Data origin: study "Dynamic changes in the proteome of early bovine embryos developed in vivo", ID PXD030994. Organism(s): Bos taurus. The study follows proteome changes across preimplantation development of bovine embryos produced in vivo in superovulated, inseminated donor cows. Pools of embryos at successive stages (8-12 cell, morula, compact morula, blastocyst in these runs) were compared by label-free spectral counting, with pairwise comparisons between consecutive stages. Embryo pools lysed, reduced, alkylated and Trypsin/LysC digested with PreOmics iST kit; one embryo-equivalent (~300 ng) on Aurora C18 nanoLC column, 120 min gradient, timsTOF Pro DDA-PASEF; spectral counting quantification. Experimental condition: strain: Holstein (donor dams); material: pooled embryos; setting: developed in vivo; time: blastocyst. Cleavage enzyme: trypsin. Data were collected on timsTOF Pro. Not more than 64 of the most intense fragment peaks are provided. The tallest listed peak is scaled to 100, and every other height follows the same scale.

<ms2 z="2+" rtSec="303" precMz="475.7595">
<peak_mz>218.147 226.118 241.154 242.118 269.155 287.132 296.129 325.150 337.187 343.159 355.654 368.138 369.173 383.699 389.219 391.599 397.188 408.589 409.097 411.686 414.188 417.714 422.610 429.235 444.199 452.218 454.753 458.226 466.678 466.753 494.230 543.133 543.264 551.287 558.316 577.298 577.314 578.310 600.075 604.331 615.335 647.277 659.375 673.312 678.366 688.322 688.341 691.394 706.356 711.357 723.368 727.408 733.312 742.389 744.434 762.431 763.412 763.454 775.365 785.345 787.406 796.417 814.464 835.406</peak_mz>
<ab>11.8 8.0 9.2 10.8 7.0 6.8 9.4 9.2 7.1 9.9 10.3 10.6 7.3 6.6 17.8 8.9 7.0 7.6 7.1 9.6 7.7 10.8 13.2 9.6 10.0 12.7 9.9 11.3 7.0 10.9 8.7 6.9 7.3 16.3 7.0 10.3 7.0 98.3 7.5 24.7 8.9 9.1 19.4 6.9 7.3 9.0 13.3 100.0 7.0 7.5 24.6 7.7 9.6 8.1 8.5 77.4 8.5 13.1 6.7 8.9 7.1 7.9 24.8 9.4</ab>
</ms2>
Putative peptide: STAITTGTAK (very likely)
Modifications: none
Elemental formula: C39H71N11O16
Precursor error: -3.8 ppm
Measured neutral mass: 949.504 Da
Order not shown by the fragments: S1-T2, T5-T8, A9-K10
Explained peaks:
218.15  y2
578.31  y6
691.39  y7
762.43  y8
744.43  y8-H2O
242.12  b3-H2O
466.75  prec-H2O²⁺